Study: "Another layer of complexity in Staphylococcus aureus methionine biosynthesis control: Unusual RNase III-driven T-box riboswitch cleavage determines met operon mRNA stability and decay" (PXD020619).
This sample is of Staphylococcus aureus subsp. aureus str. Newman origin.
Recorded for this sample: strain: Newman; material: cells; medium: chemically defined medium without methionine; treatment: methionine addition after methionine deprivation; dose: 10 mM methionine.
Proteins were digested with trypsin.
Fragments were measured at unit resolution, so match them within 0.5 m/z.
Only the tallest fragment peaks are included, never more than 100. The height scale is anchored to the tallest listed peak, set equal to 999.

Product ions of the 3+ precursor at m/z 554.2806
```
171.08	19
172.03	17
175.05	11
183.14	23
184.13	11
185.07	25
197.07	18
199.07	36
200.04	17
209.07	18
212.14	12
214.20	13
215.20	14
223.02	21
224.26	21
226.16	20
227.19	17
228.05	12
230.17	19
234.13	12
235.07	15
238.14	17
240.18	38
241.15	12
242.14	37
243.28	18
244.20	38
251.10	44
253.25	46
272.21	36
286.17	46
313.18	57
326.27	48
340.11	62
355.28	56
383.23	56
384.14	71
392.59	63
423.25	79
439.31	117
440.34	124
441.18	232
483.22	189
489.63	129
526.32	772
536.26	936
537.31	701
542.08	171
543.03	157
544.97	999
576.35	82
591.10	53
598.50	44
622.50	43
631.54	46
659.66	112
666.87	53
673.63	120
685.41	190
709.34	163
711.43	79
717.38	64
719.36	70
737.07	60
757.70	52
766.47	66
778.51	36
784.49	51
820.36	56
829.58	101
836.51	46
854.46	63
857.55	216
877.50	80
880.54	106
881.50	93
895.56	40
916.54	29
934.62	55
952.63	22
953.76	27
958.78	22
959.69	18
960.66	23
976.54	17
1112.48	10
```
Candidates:
* (cam)-RGLETAVGDEGGFAPK (0.35)
* another sequence or form (0.65)
Neutral mass: 1659.820 Da
Fragment ions:
b6: 685.41
b14(2+): 709.34
b13(2+): 673.63
y9(2+): 439.31
y6: 576.35
y9: 877.50
b3: 384.14
b7-18: 766.47
y8: 820.36
b7: 784.49
b2-18: 253.25
y2: 244.20
y10: 976.54